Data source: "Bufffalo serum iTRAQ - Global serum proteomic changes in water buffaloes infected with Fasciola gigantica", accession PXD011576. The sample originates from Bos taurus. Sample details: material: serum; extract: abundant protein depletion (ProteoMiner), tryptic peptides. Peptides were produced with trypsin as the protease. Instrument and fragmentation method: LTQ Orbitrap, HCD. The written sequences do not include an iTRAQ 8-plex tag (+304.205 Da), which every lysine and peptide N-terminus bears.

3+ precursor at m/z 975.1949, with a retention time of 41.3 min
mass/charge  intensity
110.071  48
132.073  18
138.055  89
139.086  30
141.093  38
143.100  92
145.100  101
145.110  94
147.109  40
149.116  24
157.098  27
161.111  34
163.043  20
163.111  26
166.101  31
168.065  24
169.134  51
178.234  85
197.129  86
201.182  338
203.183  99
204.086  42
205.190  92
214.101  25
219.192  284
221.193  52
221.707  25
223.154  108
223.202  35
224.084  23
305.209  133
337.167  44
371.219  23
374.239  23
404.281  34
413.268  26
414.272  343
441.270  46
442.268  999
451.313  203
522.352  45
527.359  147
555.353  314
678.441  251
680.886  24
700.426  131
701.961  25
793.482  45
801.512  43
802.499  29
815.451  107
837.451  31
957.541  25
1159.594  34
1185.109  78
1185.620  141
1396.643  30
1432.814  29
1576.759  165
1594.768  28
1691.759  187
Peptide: HIPVVTQGSNVQSLTQDDGVAK and a sodium ion in place of a proton (+21.982 Da), position not fixed by the fragments
Confidence in the match: 0.40
Runners-up: none of these - 0.60
Observed mass: 2922.563 Da
Peak annotations: {"imm. H": 110.071, "int(GV)": 157.098, "int(PV-CO)": 169.134, "int(PV)": 197.129, "whole tag": 305.209, "a1": 414.272, "b1": 442.268, "y1": 451.313, "y2": 522.352, "a2": 527.359, "b2": 555.353, "y4": 678.441, "y5": 815.451, "y20++": 1185.109, "y20++ M+1": 1185.620}